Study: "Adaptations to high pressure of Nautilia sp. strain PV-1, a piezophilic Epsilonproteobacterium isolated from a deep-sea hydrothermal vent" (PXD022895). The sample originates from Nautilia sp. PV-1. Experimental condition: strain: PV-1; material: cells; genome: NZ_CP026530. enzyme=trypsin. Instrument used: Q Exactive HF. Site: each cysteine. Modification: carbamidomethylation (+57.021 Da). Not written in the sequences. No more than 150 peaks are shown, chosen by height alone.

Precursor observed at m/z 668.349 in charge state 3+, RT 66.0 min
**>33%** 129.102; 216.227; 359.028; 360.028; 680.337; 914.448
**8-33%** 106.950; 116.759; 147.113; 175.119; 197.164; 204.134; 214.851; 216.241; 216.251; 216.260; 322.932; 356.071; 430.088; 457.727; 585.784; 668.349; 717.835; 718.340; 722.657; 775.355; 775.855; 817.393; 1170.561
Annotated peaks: 129.102 (y1-H2O+), 147.113 (y1+), 204.134 (y2+), 457.727 (y10++), 585.784 (y14++), 668.349 (precursor+++), 680.337 (y8+), 717.835 (y16++), 718.340 (y16++ isotope), 775.355 (y17++), 775.855 (y17++ isotope), 817.393 (y9+), 914.448 (y10+), 1170.561 (y14+)
Putative peptide: KIIVDTYGGAAPHGGGAFSGK, 0.90
PTMs: none
Chemical formula: C90H139N25O27
Calculated monoisotopic mass: 2002.0272 Da
Explained intensity: 50%
Measured neutral mass: 2002.025 Da
Stretches of unproven order: K1-V4, T6-Y7, G8-A11, G14-S19